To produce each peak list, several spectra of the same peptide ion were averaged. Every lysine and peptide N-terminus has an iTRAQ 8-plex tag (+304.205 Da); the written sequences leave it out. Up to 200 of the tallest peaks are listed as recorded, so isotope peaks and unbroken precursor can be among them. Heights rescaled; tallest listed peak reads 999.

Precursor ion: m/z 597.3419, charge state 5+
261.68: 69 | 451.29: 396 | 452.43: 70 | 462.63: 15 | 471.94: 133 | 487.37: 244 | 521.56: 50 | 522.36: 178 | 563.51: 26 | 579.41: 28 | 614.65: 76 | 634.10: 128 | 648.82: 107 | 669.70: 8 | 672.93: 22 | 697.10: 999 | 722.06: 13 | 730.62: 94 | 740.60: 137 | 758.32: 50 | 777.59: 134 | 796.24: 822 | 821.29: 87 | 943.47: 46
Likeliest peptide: KFETLSYLPDLTDSELAK [90%]
Calculated monoisotopic mass: 2981.6729 Da
Share of listed intensity explained: 71%
Backbone bonds with an ion: 5 of 17
Source protein: Ribulose bisphosphate carboxylase small subunit 1A, chloroplastic (RBCS-1A, P10795)
Position in protein: 66-83
Order not shown by the fragments: K1-L5, S6-L8, D10-L16
Fragment assignments: 261.68 y2++; 451.29 y1; 452.43 y1 isotope; 522.36 y2; 614.65 b5++; 648.82 y9++; 697.10 y10++; 730.62 b7-H2O++; 796.24 b8++

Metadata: The sample was prepared from Arabidopsis thaliana. Method used for fragmentation: CID. Fragment tolerance: 0.5 m/z.